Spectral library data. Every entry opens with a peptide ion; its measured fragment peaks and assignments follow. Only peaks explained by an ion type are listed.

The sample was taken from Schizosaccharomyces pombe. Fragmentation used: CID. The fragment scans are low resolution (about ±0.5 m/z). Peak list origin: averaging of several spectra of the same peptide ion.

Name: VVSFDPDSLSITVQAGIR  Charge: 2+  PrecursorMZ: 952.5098
416.30 [10.1] (y4)
527.40 [5.8] (y5-NH3)
544.40 [32.9] (y5)
548.30 [16.6] (b5)
643.50 [19.8] (y6)
679.00 [12.6] (y13^2)
744.40 [90.1] (y7)
745.50 [13.5] (y7+i)
810.10 [7.4] (y15^2)
853.60 [26.9] (y16^2)
857.50 [22.1] (y8)
858.60 [6.6] (y8+i)
926.50 [12.4] (y9-H2O)
942.40 [6.4] (b9-H2O)
944.60 [55.5] (y9)
1047.60 [5.8] (b10)
1057.70 [11.6] (y10)
1058.50 [5.9] (y10+i)
1144.60 [15.2] (y11)
1160.60 [13.5] (b11)
1342.60 [10.4] (b13-H2O)
1356.70 [100.0] (y13)
1357.70 [31.9] (y13+i)
1360.60 [9.1] (b13)
1471.80 [21.4] (y14)
1472.80 [10.7] (y14+i)
1488.70 [5.9] (b14)
1729.80 [6.5] (b17)
ID confidence: 99%

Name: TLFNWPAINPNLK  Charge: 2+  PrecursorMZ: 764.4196
471.30 [15.7] (y4)
585.30 [19.8] (y5)
586.30 [6.9] (y5+i)
644.10 [9.3] (b5-H2O)
645.20 [14.8] (b5-NH3)
657.30 [17.5] (y11^2)
662.20 [29.5] (b5)
698.50 [6.4] (y6)
866.50 [100.0] (y8)
867.40 [20.8] (y8+i)
943.40 [14.3] (b8)
1040.30 [8.1] (b9-NH3)
1057.40 [10.3] (b9)
1166.40 [12.9] (y10)
ID confidence: 99%

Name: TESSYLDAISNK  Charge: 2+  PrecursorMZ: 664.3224
231.10 [9.6] (b2)
348.20 [22.5] (y3)
532.30 [17.2] (y5)
647.20 [26.4] (y6)
655.10 [100.0] (prec-H2O^2)
760.40 [32.6] (y7)
761.40 [7.1] (y7+i)
796.50 [5.1] (b7)
923.50 [12.1] (y8)
962.40 [14.2] (b9-H2O)
980.30 [18.6] (b9)
1010.50 [12.5] (y9)
1011.40 [5.1] (y9+i)
1097.40 [62.4] (y10)
1098.50 [15.7] (y10+i)
ID confidence: 99%

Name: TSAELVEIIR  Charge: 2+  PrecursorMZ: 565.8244
288.20 [25.2] (y2)
315.30 [8.4] (y5^2)
389.20 [13.5] (b4)
401.30 [26.9] (y3)
471.90 [9.2] (y8^2)
484.20 [21.2] (b5-H2O)
502.30 [29.1] (b5)
530.30 [94.5] (y4)
531.40 [10.4] (y4+i)
556.90 [68.5] (prec-H2O^2)
583.30 [15.3] (b6-H2O)
601.30 [30.5] (b6)
629.40 [100.0] (y5)
630.40 [8.3] (y5+i)
712.30 [8.1] (b7-H2O)
730.30 [14.1] (b7)
742.50 [57.4] (y6)
825.40 [9.4] (b8-H2O)
843.40 [24.3] (b8)
871.50 [29.3] (y7)
942.50 [49.6] (y8)
956.50 [23.5] (b9)
ID confidence: 99%

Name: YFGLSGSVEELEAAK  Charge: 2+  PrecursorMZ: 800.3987
283.10 [16.3] (a2)
311.20 [8.8] (b2)
368.10 [20.6] (b3)
418.20 [8.3] (y4)
453.40 [15.2] (a4)
481.30 [10.4] (b4)
636.60 [10.9] (y13-H2O^2)
660.50 [10.8] (y6)
719.10 [10.4] (y14^2)
789.50 [35.1] (y7)
791.30 [26.7] (prec-H2O^2)
888.60 [17.3] (y8)
889.60 [8.4] (y8+i)
975.50 [16.0] (y9)
1032.60 [50.9] (y10)
1033.60 [15.6] (y10+i)
1119.50 [100.0] (y11)
1120.60 [32.4] (y11+i)
1232.60 [9.9] (y12)
1289.60 [43.0] (y13)
1290.70 [15.7] (y13+i)
1311.60 [8.6] (b12)
ID confidence: 99%

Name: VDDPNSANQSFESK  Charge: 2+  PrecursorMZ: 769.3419
541.10 [5.2] (b5)
604.90 [100.0] (y11^2)
662.50 [50.8] (y12^2)
699.40 [19.4] (b7)
708.30 [9.1] (y6-NH3)
796.40 [7.6] (b8-NH3)
839.30 [49.6] (y7)
840.40 [7.4] (y7+i)
910.50 [24.4] (y8)
941.50 [17.3] (b9)
997.40 [32.7] (y9)
998.50 [7.8] (y9+i)
1028.50 [7.4] (b10)
1111.70 [9.2] (y10)
1208.60 [17.9] (y11)
1304.50 [24.1] (b12)
1323.30 [10.0] (y12)
ID confidence: 99%